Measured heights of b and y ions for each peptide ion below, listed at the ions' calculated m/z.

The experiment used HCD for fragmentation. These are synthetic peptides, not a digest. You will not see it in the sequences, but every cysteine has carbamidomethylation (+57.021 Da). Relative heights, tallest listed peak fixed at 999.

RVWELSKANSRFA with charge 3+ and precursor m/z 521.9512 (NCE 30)
237.123(20) <y2>
342.695(20) <b5 2+>
386.211(30) <b6 2+>
393.224(20) <y3>
397.219(240) <y7 2+>
440.735(190) <y8 2+>
442.256(100) <b3>
480.257(150) <y4>
485.777(200) <b8 2+>
497.277(170) <y9 2+>
542.799(40) <b9 2+>
571.299(559) <b4>
586.315(20) <b10 2+>
594.299(539) <y5>
654.838(30) <y11 2+>
665.337(999) <y6>
684.383(420) <b5>
704.373(40) <y12 2+>
771.415(470) <b6>
793.432(160) <y7>
880.464(140) <y8>
899.510(80) <b7>

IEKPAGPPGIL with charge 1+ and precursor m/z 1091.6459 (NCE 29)
243.134(10) <b2>
371.229(20) <b3>
399.260(70) <y4>
468.282(40) <b4>
496.313(999) <y5>
539.319(90) <b5>
553.334(250) <y6>
596.340(110) <b6>
624.372(20) <y7>
693.393(80) <b7>
721.424(839) <y8>
790.446(20) <b8>
847.467(70) <b9>
849.519(290) <y9>
960.551(260) <b10>
978.562(60) <y10>

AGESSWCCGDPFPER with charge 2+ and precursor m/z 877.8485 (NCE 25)
129.066(30) <b2>
175.119(80) <y1>
258.108(80) <b3>
304.162(30) <y2>
345.140(90) <b4>
401.214(749) <y3>
432.173(70) <b5>
548.283(40) <y4>
569.226(30) <y9 2+>
618.252(90) <b6>
645.336(999) <y5>
662.266(80) <y10 2+>
705.782(40) <y11 2+>
749.298(150) <y12 2+>
760.362(50) <y6>
778.282(80) <b7>
813.819(60) <y13 2+>
817.384(220) <y7>
842.330(30) <y14 2+>
938.313(40) <b8>
977.415(330) <y8>
995.335(30) <b9>
1110.362(420) <b10>
1137.445(509) <y9>
1323.525(220) <y10>
1354.483(190) <b12>
1410.557(120) <y11>
1497.589(40) <y12>

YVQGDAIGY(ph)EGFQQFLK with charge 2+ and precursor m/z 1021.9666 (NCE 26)
147.113(20) <y1>
260.197(70) <y2>
263.139(100) <b2>
391.198(130) <b3>
407.265(60) <y3>
448.219(30) <b4>
535.324(70) <y4>
563.246(80) <b5>
634.283(160) <b6>
663.382(60) <y5>
705.329(20) <y11 2+>
747.367(170) <b7>
867.472(140) <y7>
890.901(260) <y15 2+>
996.515(180) <y8>
1047.418(30) <b9>
1239.545(120) <y9>
1296.566(999) <y10>
1409.650(240) <y11>
1480.687(200) <y12>
1595.714(40) <y13>
1652.736(140) <y14>